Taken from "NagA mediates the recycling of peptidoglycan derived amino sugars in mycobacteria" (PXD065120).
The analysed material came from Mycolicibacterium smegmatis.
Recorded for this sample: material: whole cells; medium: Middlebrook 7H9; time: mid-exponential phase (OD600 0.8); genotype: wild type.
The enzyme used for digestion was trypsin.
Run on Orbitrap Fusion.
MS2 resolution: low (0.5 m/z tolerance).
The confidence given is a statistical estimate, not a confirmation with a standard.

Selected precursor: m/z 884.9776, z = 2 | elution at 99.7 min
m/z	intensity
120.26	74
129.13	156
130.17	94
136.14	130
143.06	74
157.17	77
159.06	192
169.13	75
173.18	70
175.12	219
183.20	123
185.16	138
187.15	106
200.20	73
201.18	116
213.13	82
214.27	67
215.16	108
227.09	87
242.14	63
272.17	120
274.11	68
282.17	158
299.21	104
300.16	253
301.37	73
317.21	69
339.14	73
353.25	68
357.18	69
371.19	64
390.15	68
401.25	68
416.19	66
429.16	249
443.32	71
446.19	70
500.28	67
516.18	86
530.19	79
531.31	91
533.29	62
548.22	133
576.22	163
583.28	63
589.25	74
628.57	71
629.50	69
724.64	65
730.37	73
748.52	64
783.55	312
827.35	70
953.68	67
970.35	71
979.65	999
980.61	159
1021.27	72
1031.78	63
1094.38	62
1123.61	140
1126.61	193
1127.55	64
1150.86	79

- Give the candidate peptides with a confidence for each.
  LTPSDEFPVPAVLEVR (0.99)

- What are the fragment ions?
  175.12 = y1 +R | 274.11 = y2 +V | 516.18 = y4 +LE | 783.55 = y7 +PAV | 979.65 = y9 +PV | 1126.61 = y10 +F | 628.57 = y11^2 +E | 215.16 = b2 +LT | 157.17 = y1-18 | 187.15 = a2 | 371.19 = a4 | 120.26 = F immonium | 980.61 = y9 13C | 1127.55 = y10 13C

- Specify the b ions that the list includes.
  b2.

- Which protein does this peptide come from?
  DNA ligase A (ligA, A0QUW7), residues 175 to 190.

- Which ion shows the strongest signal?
  The signal at m/z 979.65 is annotated y9: the last 9 residues (PVPAVLEVR), charge 1+.